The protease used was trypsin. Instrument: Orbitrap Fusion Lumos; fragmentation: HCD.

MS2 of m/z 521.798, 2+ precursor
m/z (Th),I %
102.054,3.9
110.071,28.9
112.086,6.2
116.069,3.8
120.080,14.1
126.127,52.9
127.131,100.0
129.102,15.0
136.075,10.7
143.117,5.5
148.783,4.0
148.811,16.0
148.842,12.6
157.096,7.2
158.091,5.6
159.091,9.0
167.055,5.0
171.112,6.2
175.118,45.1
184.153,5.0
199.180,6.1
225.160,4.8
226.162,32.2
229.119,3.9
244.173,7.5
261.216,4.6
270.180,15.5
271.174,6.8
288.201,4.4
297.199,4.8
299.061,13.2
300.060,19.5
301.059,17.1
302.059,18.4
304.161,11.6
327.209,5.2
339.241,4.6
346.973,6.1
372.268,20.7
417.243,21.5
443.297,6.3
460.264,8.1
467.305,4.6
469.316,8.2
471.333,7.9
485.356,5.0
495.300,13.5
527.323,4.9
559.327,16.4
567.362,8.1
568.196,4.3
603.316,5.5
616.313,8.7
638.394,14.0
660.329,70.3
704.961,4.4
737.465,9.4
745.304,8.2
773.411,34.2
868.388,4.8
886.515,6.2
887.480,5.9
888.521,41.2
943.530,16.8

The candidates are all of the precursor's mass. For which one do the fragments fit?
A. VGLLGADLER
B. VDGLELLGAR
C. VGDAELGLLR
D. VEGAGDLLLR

Answer: A

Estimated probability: 0.99
Fragment matches:
  175.118 y1
  304.161 y2
  417.243 y3
  660.329 y6
  773.411 y7
  157.096 b2
  270.180 b3
  158.091 y1-NH3
  129.102 a2
  102.054 imm. E
  112.086 imm. R-NH3